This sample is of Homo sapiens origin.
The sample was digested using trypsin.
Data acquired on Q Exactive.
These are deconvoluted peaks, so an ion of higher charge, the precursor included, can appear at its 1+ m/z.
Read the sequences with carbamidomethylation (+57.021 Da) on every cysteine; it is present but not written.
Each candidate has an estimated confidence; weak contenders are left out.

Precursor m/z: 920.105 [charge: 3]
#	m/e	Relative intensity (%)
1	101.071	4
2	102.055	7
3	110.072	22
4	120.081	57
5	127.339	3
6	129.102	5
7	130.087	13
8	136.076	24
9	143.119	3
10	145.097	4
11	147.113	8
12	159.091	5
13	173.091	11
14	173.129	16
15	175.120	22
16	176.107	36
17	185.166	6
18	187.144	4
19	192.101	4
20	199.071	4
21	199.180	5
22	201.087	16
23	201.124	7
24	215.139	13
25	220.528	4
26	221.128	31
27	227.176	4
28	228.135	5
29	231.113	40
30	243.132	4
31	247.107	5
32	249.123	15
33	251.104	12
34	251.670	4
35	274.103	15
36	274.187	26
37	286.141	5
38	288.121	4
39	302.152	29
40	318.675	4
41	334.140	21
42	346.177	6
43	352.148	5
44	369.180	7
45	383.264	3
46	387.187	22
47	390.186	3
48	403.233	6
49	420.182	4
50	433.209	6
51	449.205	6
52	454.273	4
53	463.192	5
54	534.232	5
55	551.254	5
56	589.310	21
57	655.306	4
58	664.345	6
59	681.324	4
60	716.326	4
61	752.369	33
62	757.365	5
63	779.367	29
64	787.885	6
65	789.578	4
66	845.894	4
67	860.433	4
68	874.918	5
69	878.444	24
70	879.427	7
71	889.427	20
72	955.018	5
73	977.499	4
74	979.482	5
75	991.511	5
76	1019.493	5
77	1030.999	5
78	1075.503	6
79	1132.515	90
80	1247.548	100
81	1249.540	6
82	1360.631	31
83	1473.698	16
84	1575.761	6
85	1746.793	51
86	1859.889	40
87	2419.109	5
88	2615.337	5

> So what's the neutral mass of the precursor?
It comes to 2757.293 Da, via (m/z − 1.00728) × 3.

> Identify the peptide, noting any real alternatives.
1) FTAESYTVLGDTLIDGGEHYWEVR (almost certain)

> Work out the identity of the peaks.
  1247.548 y10
  1132.515 y9
  120.081 imm. F
  1746.793 y15
  231.113 b2-18
  1859.889 y16
  752.369 y5
  221.128 a2
  1360.631 y11
  779.367 y13-17^2
  302.152 b3-18
  274.187 y2
  136.076 imm. Y
  175.120 y1
  110.072 imm. H
  387.187 internal LGDT
  589.310 y4
  334.140 internal SYT-18
  889.427 y6
  201.087 internal AE
  1473.698 y12
  173.129 internal TV-28
  249.123 b2
  274.103 internal GDT
  215.139 internal TL
  251.104 internal SY
  173.091 internal TA
  201.124 internal TV
  102.055 imm. E
  449.205 b4
  403.233 y3
  787.885 y13^2
  1075.503 y8
  286.141 internal LGD
  352.148 internal SYT
  199.180 internal LI-28
  159.091 imm. W
  187.144 internal TL-28
  288.121 internal AES
  227.176 internal LI
  145.097 internal TA-28

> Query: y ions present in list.
y1, y2, y3, y4, y5, y6, y8, y9, y10, y11, y12, y13, y15 and y16.

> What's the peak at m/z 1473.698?
mz=1473.698; ion=y12; description=the last 12 residues (LIDGGEHYWEVR), charge 1+

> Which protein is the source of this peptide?
Fibronectin type III and SPRY domain-containing protein 1 (FSD1, Q9BTV5), residues 338 to 361.

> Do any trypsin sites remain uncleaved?
The peptide contains none.